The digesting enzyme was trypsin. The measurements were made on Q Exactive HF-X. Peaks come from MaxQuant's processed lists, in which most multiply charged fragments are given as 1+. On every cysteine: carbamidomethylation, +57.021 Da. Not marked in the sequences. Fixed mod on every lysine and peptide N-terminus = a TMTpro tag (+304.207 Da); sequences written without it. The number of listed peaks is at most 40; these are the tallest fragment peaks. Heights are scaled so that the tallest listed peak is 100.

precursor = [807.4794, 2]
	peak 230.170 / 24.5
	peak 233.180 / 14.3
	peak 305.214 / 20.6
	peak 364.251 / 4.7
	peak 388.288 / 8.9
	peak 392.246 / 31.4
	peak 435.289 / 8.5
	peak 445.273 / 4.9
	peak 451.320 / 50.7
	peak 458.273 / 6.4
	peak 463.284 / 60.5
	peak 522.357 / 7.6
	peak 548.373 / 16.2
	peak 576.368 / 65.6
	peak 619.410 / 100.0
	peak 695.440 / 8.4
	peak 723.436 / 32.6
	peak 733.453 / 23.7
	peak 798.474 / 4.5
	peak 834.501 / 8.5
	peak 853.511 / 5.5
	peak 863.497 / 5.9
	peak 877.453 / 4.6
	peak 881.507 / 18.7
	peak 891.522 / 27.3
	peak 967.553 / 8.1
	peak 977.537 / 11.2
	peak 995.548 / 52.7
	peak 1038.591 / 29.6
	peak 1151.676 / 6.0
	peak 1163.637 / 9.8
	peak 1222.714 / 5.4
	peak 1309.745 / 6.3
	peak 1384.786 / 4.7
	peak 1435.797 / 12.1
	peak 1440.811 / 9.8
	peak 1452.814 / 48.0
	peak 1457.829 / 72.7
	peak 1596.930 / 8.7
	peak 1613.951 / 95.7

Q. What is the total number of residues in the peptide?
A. A total of 10 residues.

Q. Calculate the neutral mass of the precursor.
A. Applying (m/z − 1.00728) × 2 yields 1612.944 Da.

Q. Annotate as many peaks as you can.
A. y1 +K 451.32; y2 +A 522.36; y3 +P 619.41; y4 +N 733.45; y5 +T 834.50; y6 +G 891.52; y7 +F 1038.59; y8 +I 1151.68; y9 +A 1222.71; b1 +S 392.25; b2 +A 463.28; b3 +I 576.37; b4 +F 723.44; b6 +GT 881.51; b7 +N 995.55; b9 +PA 1163.64; b2-H2O 445.27; b6-H2O 863.50; b7-H2O 977.54; a1 364.25; a2 435.29; a3 548.37; a4 695.44; a6 853.51; a7 967.55; p-H2O^2+ 798.47; p 1613.95; whole tag 305.21

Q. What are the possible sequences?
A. SAIFGTNPAK (99%)